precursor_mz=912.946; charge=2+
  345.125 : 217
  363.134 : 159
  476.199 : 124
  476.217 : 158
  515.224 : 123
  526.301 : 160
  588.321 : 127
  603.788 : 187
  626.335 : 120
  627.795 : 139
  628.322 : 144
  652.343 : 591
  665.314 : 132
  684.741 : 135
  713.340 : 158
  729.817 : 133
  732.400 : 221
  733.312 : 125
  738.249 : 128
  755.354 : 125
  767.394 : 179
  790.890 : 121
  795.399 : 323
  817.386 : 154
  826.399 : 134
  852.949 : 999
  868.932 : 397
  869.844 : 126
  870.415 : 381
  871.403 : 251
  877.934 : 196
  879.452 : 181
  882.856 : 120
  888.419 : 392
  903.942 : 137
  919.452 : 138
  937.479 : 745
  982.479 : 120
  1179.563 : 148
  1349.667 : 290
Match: C[Propionamide]STIGLNQPSTPTHAAGV
Confidence: 85%
Other contenders: none
Share of listed intensity explained: 45%; Bonds covered: 5 of 17; Source protein: Dual specificity mitogen-activated protein kinase kinase 1 (MAP2K1, Q02750); Protein positions: 376-393; Protein's organism: Homo sapiens; Observed mass: 1823.877 Da; Termini: one end was not made by the enzyme; Order not fixed by the main ion series: C1-T3, G5-L6, N7-Q8, P9-T11, P12-V18
What each peak is:
  345.125 : 217 <b3-H2O>
  363.134 : 159 <b3>
  476.199 : 124 <unassigned>
  476.217 : 158 <b4>
  515.224 : 123 <b5-H2O>
  526.301 : 160 <unassigned>
  588.321 : 127 <unassigned>
  603.788 : 187 <unassigned>
  626.335 : 120 <unassigned>
  627.795 : 139 <unassigned>
  628.322 : 144 <b6-H2O>
  652.343 : 591 <y7>
  665.314 : 132 <unassigned>
  684.741 : 135 <unassigned>
  713.340 : 158 <unassigned>
  729.817 : 133 <unassigned>
  732.400 : 221 <unassigned>
  733.312 : 125 <unassigned>
  738.249 : 128 <unassigned>
  755.354 : 125 <unassigned>
  767.394 : 179 <unassigned>
  790.890 : 121 <unassigned>
  795.399 : 323 <unassigned>
  817.386 : 154 <b16-NH3++>
  826.399 : 134 <unassigned>
  852.949 : 999 <unassigned>
  868.932 : 397 <unassigned>
  869.844 : 126 <unassigned>
  870.415 : 381 <b8-H2O>
  871.403 : 251 <b8-NH3>
  877.934 : 196 <unassigned>
  879.452 : 181 <unassigned>
  882.856 : 120 <unassigned>
  888.419 : 392 <b8>
  903.942 : 137 <precursor-H2O++>
  919.452 : 138 <y10-H2O>
  937.479 : 745 <y10>
  982.479 : 120 <unassigned>
  1179.563 : 148 <y12>
  1349.667 : 290 <y14>

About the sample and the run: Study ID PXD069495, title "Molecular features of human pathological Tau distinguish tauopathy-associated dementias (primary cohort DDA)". The sample is from Homo sapiens. Experimental condition: material: cerebral cortex; clinical group: chronic traumatic encephalopathy; extract: sarkosyl-insoluble fraction. Proteins were proteolysed with trypsin. Source instrument: timsTOF Pro.